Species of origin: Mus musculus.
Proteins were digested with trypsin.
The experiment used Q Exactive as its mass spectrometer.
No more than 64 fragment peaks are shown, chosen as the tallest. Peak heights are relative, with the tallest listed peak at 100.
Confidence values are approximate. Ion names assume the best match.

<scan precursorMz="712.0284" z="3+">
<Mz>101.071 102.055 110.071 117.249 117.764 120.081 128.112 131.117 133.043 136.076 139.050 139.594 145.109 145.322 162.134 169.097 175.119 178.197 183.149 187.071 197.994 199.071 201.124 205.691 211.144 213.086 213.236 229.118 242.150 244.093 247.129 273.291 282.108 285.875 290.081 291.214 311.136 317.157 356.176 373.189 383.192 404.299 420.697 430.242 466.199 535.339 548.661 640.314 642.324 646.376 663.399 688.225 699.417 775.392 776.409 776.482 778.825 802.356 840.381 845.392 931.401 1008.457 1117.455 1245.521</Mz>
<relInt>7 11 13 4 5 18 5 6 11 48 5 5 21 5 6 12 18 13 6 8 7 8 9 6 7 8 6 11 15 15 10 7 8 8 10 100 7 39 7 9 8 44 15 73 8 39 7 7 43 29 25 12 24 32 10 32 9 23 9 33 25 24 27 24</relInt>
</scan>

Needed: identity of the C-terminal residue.
That is lysine (K).

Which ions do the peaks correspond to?
y1	291.214
b3	430.242
y2	404.299
b5	642.324
y3	535.339
b2	317.157
y5	776.482
y4-NH3	646.376
b9	1117.455
b7	931.401
y4	663.399
b10	1245.521
b6	802.356
whole tag	145.109
internal QL	242.150
internal DQ	244.093
internal PDC(cam)EAD	688.225
imm(C(cam))	133.043
imm(E)	102.055
internal DL	229.118
internal C(cam)E	290.081
internal DL-CO	201.124
internal LQM	373.189
internal PD	213.086
internal AD	187.071
internal LP	211.144
imm(Q)	101.071
internal LP-CO	183.149

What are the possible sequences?
(itraq4)-GDLPDC(cam)EADQLLQMIK(itraq4) - almost certain

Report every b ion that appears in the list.
b2, b3, b5, b6, b7, b9 and b10.

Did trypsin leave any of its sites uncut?
Zero.

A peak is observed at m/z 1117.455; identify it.
At m/z 1117.455: b9, corresponding to the first 9 residues (GDLPDCEAD), charge 1+.